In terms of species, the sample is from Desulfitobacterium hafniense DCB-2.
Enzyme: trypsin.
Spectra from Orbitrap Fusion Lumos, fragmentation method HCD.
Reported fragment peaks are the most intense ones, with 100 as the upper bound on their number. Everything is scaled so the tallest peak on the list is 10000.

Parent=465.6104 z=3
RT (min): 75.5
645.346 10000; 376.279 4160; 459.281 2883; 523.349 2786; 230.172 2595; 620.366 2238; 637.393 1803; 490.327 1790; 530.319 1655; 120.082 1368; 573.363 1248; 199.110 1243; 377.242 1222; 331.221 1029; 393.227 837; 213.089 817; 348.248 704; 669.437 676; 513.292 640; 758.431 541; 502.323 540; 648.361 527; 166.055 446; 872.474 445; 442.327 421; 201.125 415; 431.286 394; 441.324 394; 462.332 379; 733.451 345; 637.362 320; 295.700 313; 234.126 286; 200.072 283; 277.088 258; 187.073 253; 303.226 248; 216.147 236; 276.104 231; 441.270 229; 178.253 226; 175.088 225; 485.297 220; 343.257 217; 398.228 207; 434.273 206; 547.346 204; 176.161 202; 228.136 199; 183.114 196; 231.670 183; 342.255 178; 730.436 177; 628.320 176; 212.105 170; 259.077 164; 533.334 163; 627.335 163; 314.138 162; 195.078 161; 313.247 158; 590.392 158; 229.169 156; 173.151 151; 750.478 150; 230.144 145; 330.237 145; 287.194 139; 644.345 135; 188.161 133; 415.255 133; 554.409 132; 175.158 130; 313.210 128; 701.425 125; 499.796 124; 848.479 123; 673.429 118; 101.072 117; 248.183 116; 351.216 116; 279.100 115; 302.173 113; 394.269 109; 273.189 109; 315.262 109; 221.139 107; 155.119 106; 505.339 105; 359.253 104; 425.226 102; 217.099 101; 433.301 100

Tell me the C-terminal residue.
It is lysine (K).

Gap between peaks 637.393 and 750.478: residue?
Peak-to-peak difference 113.085; matches leucine or isoleucine (L/I), residue mass 113.084.

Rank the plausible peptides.
[TMT6plex]-TQADINFK[TMT6plex] [99%]

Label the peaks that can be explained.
[(101.07, "Q immonium"), (120.08, "F immonium"), (187.07, "int(AD)"), (228.14, "int(IN)"), (230.17, "cleaved tag"), (303.23, "a1"), (331.22, "b1"), (359.25, "y1-NH3"), (376.28, "y1"), (431.29, "a2"), (441.27, "b2-H2O"), (459.28, "b2"), (502.32, "a3"), (505.34, "y2-H2O"), (513.29, "b3-NH3"), (523.35, "y2"), (530.32, "b3"), (620.37, "y3-NH3"), (627.34, "b4-H2O"), (628.32, "b4-NH3"), (637.39, "y3"), (645.35, "b4"), (730.44, "a5"), (733.45, "y4-NH3"), (750.48, "y4"), (758.43, "b5"), (848.48, "y5-NH3"), (872.47, "b6")]

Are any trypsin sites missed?
Count: 0.